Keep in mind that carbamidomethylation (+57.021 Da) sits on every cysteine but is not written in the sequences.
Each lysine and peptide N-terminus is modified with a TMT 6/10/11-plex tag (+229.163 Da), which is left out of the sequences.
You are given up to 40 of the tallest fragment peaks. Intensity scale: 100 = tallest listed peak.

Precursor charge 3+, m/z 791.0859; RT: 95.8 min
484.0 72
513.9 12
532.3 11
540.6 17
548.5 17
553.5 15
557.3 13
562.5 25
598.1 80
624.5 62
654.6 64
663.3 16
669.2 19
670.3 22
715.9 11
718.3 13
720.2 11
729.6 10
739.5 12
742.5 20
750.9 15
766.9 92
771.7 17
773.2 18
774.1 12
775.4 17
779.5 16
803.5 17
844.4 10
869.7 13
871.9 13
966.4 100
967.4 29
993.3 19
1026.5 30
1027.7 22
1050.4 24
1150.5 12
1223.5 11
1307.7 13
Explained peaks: y8++ = 484.0, y4+ = 532.3, y9++ = 540.6, b3+ = 557.3, b10-H3PO4++ = 598.1, y11++ = 624.5, b11-H3PO4++ = 654.6, y5+ = 669.2, b4+ = 670.3, b6+ = 844.4, y8+ = 966.4, y8+ isotope = 967.4, b8-H3PO4+ = 1026.5, b8-H3PO4+ isotope = 1027.7, y10+ = 1150.5, b11-H3PO4+ = 1307.7
Possible identities:
* TLLISSLS(+79.97)PALPAEHLEDR (leaning, 80%)
* TLLISS(+79.97)LSPALPAEHLEDR (doubtful, 10%)
* TLLIS(+79.97)SLSPALPAEHLEDR (doubtful, 5%)
Same sequence; the site is what is uncertain.
Protein match: Putative RNA-binding protein 15B (RBM15B, Q8NDT2)
Taxon: Homo sapiens

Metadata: Biological source: Homo sapiens. Recorded for this sample: strain: HEK293T; material: cells; extract: phosphopeptide enrichment (Fe-NTA); fraction: 6. The enzyme used for digestion was trypsin. Setup: Orbitrap Fusion Lumos, CID. The fragment scans are low resolution (about ±0.5 m/z).